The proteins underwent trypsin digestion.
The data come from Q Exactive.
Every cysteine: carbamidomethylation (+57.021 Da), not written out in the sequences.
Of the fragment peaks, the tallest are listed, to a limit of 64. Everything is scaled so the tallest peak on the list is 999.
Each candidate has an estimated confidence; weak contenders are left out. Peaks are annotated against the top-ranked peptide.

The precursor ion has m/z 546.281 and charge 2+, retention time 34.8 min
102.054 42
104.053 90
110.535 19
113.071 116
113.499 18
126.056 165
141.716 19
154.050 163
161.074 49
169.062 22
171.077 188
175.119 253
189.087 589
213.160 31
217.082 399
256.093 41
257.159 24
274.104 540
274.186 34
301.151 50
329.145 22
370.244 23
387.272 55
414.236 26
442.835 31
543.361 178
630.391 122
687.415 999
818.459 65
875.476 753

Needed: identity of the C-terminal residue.
Arginine [R].

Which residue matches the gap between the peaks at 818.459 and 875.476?
Delta = 57.017; match: glycine (G) (residue mass 57.021).

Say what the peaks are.
E immonium = 102.054, M immonium = 104.053, y1 = 175.119, a2 = 189.087, int VI = 213.160, b2 = 217.082, b3-18 = 256.093, y2-17 = 257.159, b3 = 274.104, y2 = 274.186, int GSGV = 301.151, y3-17 = 370.244, y3 = 387.272, y5 = 543.361, y6 = 630.391, y7 = 687.415, y8 = 818.459, y9 = 875.476

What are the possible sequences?
SEGMGSGVIVR
Confidence: near certain, 99%

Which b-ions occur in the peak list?
b2 and b3.

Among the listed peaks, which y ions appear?
y1, y2, y3, y5, y6, y7, y8 and y9.

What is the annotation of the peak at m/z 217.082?
m/z 217.082 is assigned as b2, that is, the first 2 residues (SE), charge 1+.